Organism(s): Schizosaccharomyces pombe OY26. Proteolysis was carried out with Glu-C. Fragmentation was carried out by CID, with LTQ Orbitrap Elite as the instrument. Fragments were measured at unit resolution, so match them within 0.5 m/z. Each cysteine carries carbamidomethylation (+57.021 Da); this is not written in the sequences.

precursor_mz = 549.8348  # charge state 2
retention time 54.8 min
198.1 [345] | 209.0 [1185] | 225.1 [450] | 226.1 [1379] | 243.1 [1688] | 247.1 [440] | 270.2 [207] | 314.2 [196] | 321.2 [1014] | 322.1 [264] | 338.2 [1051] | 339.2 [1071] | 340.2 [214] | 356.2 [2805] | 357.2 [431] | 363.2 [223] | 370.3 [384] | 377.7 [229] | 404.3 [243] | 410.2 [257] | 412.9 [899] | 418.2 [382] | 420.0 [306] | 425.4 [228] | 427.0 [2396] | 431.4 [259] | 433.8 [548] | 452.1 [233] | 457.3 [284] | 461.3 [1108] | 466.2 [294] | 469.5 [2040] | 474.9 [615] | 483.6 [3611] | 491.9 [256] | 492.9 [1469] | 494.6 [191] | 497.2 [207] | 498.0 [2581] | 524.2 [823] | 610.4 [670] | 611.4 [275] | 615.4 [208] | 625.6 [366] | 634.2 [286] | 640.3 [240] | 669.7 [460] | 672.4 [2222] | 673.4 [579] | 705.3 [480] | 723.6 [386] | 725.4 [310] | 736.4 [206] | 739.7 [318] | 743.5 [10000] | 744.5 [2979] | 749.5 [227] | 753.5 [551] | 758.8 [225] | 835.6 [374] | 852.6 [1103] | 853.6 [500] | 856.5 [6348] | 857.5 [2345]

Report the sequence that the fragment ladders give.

Precursor m/z = 549.8348, charge = 2+, neutral mass = 1097.655 Da.

y ions read from the C-terminal end; the starting point is water plus a proton (19.018):
y2 247.1: +228.1 = maybe D + L/I, or E + V, or M + P, or N + N; order not shown
y? 615.4: +368.3 = a gap, not read here
y? 672.4: +57.0 = G
y? 743.5: +71.1 = A
y? 856.5: +113.0 = L/I
Interval from the last y ion to the full peptide (MH+): 242.2 = maybe E + L/I, or K/Q + N; order not shown

b ladder, read from the N-terminal end, beginning with a proton (1.007):
b2 243.1: +242.1 = maybe E + L/I, or K/Q + N; order not shown
b3 356.2: +113.1 = L/I
b? 640.3: +284.1 = maybe F + H, or H + M(+15.99), or K/Q + R; order not shown
b? 753.5: +113.2 = L/I
b? 852.6: +99.1 = V
From the final b ion to the full peptide (MH+, water subtracted): 228.1 = maybe D + L/I, or E + V, or M + P, or N + N; order not shown

The complement of y 615.4 lies 156.0 from b 640.3: R

Combined: <242.1>LAGRLV<228.1>. These steps give only the mass of each gap. Leu and Ile weigh the same, so both are written L.

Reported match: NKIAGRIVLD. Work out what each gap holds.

The gap of 242.1 is NK, calculated 242.138.
The gap of 228.1 is LD, calculated 228.111.
Total: 1097.656 Da calculated, 1097.655 Da from the precursor.

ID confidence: 99%
What each peak is: 225.1 (b2-H2O); 226.1 (b2-NH3); 243.1 (b2); 247.1 (y2); 338.2 (b3-H2O); 339.2 (b3-NH3); 356.2 (b3); 357.2 (b3 isotope); 410.2 (b4-NH3); 427.0 (b8++); 466.2 (b5-H2O); 483.6 (b9++); 492.9 (y9++); 615.4 (y5); 640.3 (b6); 672.4 (y6); 673.4 (y6 isotope); 736.4 (b7-NH3); 743.5 (y7); 744.5 (y7 isotope); 753.5 (b7); 835.6 (b8-NH3); 852.6 (b8); 853.6 (b8 isotope); 856.5 (y8); 857.5 (y8 isotope)